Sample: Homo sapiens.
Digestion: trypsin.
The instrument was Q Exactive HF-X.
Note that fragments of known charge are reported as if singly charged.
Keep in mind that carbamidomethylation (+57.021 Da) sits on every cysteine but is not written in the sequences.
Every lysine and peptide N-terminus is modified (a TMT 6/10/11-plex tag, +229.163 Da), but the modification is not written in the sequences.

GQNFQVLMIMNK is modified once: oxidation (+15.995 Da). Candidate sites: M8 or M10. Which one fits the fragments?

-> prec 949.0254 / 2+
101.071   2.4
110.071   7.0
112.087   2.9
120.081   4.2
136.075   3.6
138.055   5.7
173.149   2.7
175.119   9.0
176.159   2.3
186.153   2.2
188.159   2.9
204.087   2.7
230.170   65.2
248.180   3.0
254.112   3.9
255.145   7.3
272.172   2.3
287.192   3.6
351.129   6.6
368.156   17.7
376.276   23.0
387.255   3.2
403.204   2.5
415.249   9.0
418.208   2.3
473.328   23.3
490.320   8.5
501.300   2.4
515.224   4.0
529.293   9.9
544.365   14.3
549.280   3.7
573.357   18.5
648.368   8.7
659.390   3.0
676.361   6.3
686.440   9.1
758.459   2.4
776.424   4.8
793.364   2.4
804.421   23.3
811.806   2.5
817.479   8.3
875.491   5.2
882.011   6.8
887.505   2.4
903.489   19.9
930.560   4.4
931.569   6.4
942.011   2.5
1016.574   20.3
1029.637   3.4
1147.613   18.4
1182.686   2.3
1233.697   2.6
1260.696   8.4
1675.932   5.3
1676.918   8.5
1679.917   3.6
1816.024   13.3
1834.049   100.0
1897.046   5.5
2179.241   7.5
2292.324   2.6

ion(s): b8 at 1147.613 and b9 at 1260.696 | fits: M10 | does not fit: M8. Localized to M10: GQNFQVLMIM[+15.9949]NK.

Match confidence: 99%
Interpreted peaks:
m/z 101.071: imm(Q)
m/z 120.081: imm(F)
m/z 230.170: whole tag
m/z 287.192: b1
m/z 376.276: y1
m/z 387.255: a2
m/z 415.249: b2
m/z 490.320: y2
m/z 501.300: a3
m/z 529.293: b3
m/z 573.357: y3-CH4SO
m/z 648.368: a4
m/z 676.361: b4
m/z 686.440: y4-CH4SO
m/z 776.424: a5
m/z 804.421: b5
m/z 817.479: y5-CH4SO
m/z 875.491: a6
m/z 903.489: b6
m/z 930.560: y6-CH4SO
m/z 1016.574: b7
m/z 1029.637: y7-CH4SO
m/z 1147.613: b8
m/z 1260.696: b9
m/z 1897.046: p